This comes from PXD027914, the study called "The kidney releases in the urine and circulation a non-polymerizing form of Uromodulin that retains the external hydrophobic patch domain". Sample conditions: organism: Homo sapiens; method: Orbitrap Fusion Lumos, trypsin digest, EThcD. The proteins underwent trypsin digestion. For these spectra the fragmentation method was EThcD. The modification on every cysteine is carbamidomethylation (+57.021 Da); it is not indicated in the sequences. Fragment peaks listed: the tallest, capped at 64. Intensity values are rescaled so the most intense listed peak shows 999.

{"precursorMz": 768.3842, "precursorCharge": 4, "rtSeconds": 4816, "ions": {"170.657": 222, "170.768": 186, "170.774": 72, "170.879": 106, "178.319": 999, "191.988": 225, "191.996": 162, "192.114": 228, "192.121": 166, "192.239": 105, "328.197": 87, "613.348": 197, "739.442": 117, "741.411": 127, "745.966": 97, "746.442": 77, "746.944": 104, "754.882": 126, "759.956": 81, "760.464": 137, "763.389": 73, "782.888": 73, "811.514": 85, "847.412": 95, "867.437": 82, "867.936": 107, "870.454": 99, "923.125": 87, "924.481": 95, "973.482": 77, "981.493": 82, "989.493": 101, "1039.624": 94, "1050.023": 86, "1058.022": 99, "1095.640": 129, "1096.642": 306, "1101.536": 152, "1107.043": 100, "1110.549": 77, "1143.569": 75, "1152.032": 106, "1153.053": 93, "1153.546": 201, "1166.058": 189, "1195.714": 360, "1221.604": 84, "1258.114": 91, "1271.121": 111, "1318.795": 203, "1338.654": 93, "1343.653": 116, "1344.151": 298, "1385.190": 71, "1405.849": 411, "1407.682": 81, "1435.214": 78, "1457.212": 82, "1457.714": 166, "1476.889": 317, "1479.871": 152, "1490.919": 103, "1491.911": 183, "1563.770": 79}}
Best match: WTNINGVGNHDLAPGEIATHSEAINGQVR
Confidence: near certain, 99%
Other contenders: none close
Intensity explained: 30%
Cleavages seen: 15 of 28
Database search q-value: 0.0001
Order taken from the database: W1-T2, N3-I4, G6-V7, D11-L12, A13-G15, E16-S21, A23-I24, N25-G26
Marked peaks: 741.41 -> z7, 754.88 -> z14++, 782.89 -> y15-NH3++, 847.41 -> z25+++, 867.44 -> z17++, 867.94 -> z17++ isotope, 870.45 -> z8, 923.13 -> z27+++, 973.48 -> c9, 981.49 -> z19++, 989.49 -> y19++, 1050.02 -> z20++, 1058.02 -> y20++, 1101.54 -> c21++, 1107.04 -> z21++, 1143.57 -> y22++, 1166.06 -> c22++, 1221.60 -> y24++, 1258.11 -> c24++, 1338.65 -> c12, 1343.65 -> c26++, 1344.15 -> c26++ isotope, 1407.68 -> c27++, 1457.21 -> c28++, 1457.71 -> c28++ isotope, 1563.77 -> c15